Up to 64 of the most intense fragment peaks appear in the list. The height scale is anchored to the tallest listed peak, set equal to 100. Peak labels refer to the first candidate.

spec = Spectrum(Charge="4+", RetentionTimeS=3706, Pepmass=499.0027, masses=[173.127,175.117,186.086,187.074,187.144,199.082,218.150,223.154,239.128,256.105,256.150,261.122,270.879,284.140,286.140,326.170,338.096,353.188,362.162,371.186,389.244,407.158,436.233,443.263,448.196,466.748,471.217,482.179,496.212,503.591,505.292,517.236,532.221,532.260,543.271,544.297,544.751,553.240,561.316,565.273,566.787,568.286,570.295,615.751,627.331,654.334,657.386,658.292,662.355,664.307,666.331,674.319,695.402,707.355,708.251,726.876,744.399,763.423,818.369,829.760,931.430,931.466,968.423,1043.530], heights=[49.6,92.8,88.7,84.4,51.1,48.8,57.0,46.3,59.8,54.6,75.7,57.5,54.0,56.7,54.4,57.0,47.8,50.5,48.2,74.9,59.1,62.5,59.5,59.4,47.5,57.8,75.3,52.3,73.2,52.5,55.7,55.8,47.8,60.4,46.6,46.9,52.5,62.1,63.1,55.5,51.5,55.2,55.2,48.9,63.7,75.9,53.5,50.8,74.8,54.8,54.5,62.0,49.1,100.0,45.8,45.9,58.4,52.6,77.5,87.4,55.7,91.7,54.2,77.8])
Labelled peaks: y1 175.12 | y4 570.30 | y9 2+ 561.32 | y11 2+ 662.36 | b2 186.09 | b5 471.22 | y6-NH3 763.42
Candidate: ANIGDAQAMGQRPITFFR, 0.90
Modified residues: none
Formula: C87H137N27O25S
Calculated monoisotopic mass: 1992.0000 Da
Error: -9.2 ppm
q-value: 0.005
Protein: Alanine aminotransferase 1 (Gpt, P25409)
Residues: 66-83
Taxon: Rattus norvegicus
Measured neutral mass: 1991.982 Da
Stretches of unproven order: A1-N2, I3-D5, A6-Q7, A8-M9, G10-I14, T15-F17

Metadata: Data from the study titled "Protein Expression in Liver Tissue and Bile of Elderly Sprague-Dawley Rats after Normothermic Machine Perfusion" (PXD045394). Material from Rattus norvegicus was analysed. Conditions of this sample: strain: Sprague-Dawley; material: liver tissue. The proteins had been digested by trypsin. MS/MS acquired on impact II.